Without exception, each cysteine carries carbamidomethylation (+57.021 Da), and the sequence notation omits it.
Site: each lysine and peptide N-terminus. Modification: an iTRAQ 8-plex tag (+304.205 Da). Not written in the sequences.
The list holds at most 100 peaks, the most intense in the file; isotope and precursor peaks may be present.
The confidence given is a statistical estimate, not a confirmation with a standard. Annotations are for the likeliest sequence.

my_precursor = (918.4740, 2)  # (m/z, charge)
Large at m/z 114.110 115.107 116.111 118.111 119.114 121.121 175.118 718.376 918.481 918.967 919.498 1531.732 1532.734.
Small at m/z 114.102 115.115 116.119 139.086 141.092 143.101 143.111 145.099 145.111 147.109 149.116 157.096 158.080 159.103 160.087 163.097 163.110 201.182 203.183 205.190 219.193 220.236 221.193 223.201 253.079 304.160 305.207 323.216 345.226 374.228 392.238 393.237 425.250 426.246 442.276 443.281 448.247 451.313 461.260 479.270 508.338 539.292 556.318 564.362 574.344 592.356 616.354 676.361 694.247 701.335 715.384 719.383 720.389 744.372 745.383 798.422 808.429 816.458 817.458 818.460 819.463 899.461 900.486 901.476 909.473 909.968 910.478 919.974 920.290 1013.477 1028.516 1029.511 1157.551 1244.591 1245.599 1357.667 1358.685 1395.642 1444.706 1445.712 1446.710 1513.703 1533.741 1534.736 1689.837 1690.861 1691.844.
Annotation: y1+ +R 175.118 | y3+ +GI 345.226 | y4+ +P 442.276 | y5+ +N 556.318 | y8+ +GAN 798.422 | y9+ +T 899.461 | y10+ +E 1028.516 | y11+ +E 1157.551 | y12+ +S 1244.591 | y13+ +L 1357.667 | y14+ +S 1444.706 | b1+ +S 392.238 | b2+ +S 479.270 | b3+ +L 592.356 | b5+ +SE 808.429 | y4-NH3+ 425.250 | y5-NH3+ 539.292 | b2-H2O+ 461.260 | b3-H2O+ 574.344 | b13-NH3+ 1531.732 | a3+ 564.362 | parent-H2O++ 909.473 | reporter ion 114.102 | reporter ion 114.110 | reporter ion 115.107 | reporter ion 115.115 | reporter ion 116.111 | reporter ion 116.119 | reporter ion 118.111 | reporter ion 119.114 | reporter ion 121.121 | y4+ 13C 443.281 | parent-H2O++ 13C 909.968 | parent-H2O++ 13C2 910.478 | y10+ 13C 1029.511 | y12+ 13C 1245.599 | y14+ 13C 1445.712 | y14+ 13C2 1446.710 | b13-NH3+ 13C 1532.734 | b13-NH3+ 13C2 1533.741 | b13-NH3+ 13C3 1534.736
Putative peptide: SSLSEETGANNPGIR - confident
PTMs: only the fixed ones
Chemical formula: C68[13C]7H126N23[15N]O29
Backbone bonds with an ion: 11 of 14
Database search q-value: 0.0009
Protein match: Putative acid sphingomyelinase-like phosphodiesterase 3b (C7M84_006065, A0A3R7QRD7)
Protein positions: 248-262
Protein's organism: Penaeus vannamei

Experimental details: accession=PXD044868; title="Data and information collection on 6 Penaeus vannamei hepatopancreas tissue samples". Sample source (organism): Penaeus vannamei. Recorded for this sample: material: hepatopancreas; treatment: white spot syndrome virus infection; time: 12 h post infection. The enzyme used for digestion was trypsin. Spectrometer: Q Exactive HF.